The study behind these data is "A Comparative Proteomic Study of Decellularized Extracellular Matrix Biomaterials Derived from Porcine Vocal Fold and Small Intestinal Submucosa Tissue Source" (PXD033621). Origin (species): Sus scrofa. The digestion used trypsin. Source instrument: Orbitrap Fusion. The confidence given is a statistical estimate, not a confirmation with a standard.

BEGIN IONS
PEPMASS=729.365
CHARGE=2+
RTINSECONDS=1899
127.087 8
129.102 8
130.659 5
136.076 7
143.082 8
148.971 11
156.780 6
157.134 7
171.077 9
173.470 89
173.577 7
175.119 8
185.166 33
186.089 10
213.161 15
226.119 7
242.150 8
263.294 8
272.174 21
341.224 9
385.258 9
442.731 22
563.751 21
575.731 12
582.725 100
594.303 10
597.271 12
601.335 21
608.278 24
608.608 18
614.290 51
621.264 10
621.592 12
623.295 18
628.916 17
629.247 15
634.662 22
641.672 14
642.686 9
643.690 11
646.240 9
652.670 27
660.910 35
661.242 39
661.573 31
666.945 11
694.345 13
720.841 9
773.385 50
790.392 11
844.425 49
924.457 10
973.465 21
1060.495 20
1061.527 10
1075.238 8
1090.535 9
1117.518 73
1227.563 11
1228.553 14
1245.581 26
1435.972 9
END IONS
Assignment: VIQGSEAGDSELPR [0.99]
Modifications: none; Molecular formula: C60H100N18O24; Share of listed intensity explained: 37%; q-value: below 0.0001; From protein: Synaptopodin-2 (SYNPO2, A0A4X1V8J5); Taxon: Sus scrofa; Residues the ladder does not order: V1-I2, G8-D9, S10-E11
Ions assigned:
175.119	y1
185.166	a2
213.161	b2
272.174	y2
341.224	b3
385.258	y3
601.335	y5
614.290	y12-H2O^2+
623.295	y12^2+
773.385	y7
844.425	y8
973.465	y9
1060.495	y10
1117.518	y11
1227.563	y12-H2O
1228.553	y12-NH3
1245.581	y12